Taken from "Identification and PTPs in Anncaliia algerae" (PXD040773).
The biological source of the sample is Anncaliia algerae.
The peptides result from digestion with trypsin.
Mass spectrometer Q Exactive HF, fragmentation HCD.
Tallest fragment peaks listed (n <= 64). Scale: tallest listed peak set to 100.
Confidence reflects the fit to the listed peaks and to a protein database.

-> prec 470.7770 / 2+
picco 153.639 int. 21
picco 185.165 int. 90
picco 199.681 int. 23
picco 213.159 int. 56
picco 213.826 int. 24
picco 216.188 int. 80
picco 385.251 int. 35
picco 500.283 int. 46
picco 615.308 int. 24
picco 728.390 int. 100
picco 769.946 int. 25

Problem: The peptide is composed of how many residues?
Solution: Residue count: 8.

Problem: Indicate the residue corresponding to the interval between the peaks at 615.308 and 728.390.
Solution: They sit 113.082 apart, and that matches leucine or isoleucine (L/I) (residue mass 113.084).

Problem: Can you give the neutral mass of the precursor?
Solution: 939.539 Da = 2 × (m/z − 1.00728).

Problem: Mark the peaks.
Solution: y3 at 385.251, y4 at 500.283, y5 at 615.308, y6 at 728.390, b2 at 213.159, a2 at 185.165

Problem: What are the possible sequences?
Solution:
* LVIDDLPR | firm, 99%

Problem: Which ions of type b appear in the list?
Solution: b2.

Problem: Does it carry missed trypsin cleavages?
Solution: It has none.